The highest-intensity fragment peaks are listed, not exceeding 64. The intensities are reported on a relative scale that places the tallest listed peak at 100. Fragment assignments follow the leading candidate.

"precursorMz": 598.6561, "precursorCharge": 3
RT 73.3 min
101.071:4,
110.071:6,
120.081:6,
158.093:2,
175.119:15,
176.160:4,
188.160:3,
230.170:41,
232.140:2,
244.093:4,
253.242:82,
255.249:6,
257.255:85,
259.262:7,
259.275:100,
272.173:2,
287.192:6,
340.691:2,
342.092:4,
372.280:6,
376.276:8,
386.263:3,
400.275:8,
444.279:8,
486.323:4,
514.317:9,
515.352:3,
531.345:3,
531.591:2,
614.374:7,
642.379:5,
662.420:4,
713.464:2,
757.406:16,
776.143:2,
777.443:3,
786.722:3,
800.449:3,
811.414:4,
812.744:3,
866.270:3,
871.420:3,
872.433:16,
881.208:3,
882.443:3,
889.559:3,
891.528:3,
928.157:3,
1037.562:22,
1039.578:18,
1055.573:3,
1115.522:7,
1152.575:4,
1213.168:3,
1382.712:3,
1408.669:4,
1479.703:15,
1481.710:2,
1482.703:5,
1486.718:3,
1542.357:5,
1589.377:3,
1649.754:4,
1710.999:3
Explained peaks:
175.12,y1
1037.56,y6
287.19,b1
400.28,b2
514.32,b3
642.38,b4
757.41,b5
872.43,b6
1115.52,b8
158.09,y1-17
515.35,y2-17
662.42,y3-17
777.44,y4-17
372.28,a2
486.32,a3
101.07,immonium Q
120.08,immonium F
230.17,whole tag
Assignment: [+229.1629]-GLNQDDQDFK[+229.1629]R
Estimated probability: 99%
Bond coverage: 8 of 10
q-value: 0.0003
From protein: EF-hand domain-containing protein (MGAL_10B064840, A0A8B6CC76)
Order not shown by the fragments: Q7-D8, F9-K10

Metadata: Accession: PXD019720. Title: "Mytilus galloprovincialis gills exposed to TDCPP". The sample was prepared from Mytilus galloprovincialis. Recorded for this sample: run type: fraction series; material: gills; mixed conditions: control, solvent control (acetone) and TDCPP 10 µg/L at 7 and 28 days; extract: high pH reversed-phase peptide fraction; fraction: fraction 4. Digestion of the proteins employed trypsin. The instrument used was LTQ Orbitrap Elite.